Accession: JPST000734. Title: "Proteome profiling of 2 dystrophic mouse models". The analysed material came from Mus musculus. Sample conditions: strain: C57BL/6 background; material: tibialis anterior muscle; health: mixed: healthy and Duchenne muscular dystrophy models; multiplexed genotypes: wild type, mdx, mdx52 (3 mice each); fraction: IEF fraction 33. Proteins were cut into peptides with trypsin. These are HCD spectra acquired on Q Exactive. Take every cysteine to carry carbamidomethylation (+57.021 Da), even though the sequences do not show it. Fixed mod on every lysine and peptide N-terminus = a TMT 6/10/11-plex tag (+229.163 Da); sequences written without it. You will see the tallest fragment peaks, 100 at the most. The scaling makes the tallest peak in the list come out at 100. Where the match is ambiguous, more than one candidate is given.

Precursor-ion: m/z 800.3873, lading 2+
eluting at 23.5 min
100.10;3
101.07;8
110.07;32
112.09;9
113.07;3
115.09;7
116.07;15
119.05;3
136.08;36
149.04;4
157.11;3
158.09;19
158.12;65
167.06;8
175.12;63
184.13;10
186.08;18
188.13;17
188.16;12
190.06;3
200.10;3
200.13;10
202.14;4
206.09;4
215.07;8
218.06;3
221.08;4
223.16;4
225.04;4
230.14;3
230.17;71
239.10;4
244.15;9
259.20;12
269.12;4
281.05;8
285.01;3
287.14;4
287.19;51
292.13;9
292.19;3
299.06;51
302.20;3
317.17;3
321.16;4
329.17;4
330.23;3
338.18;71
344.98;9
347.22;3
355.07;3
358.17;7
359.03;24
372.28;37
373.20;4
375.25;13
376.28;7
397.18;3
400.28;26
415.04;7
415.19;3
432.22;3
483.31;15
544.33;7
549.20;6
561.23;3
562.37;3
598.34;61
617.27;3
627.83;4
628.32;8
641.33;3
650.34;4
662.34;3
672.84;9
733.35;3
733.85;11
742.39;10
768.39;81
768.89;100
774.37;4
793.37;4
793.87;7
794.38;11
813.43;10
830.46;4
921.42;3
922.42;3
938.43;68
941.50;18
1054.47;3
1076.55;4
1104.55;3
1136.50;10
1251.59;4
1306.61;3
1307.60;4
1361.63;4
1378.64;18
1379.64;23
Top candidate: GLM(ox)DGSAQYQER
Conf.: almost certain
PTMs: oxidation on M3
Chemical formula: C63[13C]4H107N18[15N]O24S
Monoisotopic mass: 1598.7562 Da
Intensity explained: 53%
Cleavages seen: 6 of 11
From protein: Protein ecdysoneless homolog (Ecd, Q9CS74)
Location: 348-359
Species: Mus musculus
Measured neutral mass: 1598.760 Da
Stretches of unproven order: M3-D4, G5-S6, A7-Y9, Q10-E11
Fragment assignments: y1 at 175.12, y3 at 432.22, y6 at 794.38, y8 at 938.43, b1 at 287.19, b2 at 400.28, b4 at 662.34, y1-H2O at 157.11, y1-NH3 at 158.09, y2-NH3 at 287.14, y3-NH3 at 415.19, y10-CH4SO at 1136.50, b3-CH4SO at 483.31, b4-CH4SO at 598.34, b6-CH4SO at 742.39, b7-CH4SO at 813.43, b8-CH4SO at 941.50, b9-CH4SO at 1104.55, a1 at 259.20, a2 at 372.28, precursor-CH4SO++ at 768.39, imm Q at 101.07, imm R-NH3 at 112.09, imm Y at 136.08, cleaved tag at 230.17, precursor-CH4SO++ isotope at 768.89